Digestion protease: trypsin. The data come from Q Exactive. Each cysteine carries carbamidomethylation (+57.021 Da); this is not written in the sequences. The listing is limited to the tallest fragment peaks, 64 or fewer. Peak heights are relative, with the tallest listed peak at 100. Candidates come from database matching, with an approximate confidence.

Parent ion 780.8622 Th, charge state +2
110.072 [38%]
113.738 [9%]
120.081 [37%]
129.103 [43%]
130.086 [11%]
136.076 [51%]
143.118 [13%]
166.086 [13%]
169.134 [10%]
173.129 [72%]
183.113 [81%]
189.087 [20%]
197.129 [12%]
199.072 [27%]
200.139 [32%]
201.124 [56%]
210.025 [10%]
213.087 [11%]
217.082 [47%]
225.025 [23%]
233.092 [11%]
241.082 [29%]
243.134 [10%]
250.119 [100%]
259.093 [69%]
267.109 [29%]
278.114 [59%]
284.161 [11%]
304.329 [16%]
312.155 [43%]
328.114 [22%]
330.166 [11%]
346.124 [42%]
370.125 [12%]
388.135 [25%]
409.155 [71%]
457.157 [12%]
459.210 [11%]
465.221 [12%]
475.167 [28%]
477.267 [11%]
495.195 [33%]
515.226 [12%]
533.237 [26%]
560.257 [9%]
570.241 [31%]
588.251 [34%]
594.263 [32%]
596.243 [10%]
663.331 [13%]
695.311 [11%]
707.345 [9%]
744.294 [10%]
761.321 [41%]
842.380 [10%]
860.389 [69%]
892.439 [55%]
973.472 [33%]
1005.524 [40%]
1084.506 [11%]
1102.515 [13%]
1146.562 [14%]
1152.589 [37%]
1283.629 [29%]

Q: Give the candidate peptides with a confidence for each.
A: LSEEEIVNNHETF
Estimated confidence: confident

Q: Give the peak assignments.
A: 166.086 (y1) | 533.237 (y4) | 761.321 (y6) | 860.389 (y7) | 973.472 (y8) | 1102.515 (y9) | 201.124 (b2) | 330.166 (b3) | 459.210 (b4) | 588.251 (b5) | 515.226 (y4-H2O) | 744.294 (y6-NH3) | 842.380 (y7-H2O) | 1084.506 (y9-H2O) | 183.113 (b2-H2O) | 312.155 (b3-H2O) | 570.241 (b5-H2O) | 173.129 (a2) | 560.257 (a5) | 328.114 (int(SEE-H2O)) | 346.124 (int(SEE)) | 370.125 (int(EEE-H2O)) | 388.135 (int(EEE)) | 465.221 (int(VNNH)) | 475.167 (int(SEEE)) | 495.195 (int(NNHE)) | 110.072 (imm. H) | 120.081 (imm. F)

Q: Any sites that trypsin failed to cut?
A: Zero missed sites.

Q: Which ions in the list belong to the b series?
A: b2, b3, b4 and b5.

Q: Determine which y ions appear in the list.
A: y1, y4, y6, y7, y8 and y9.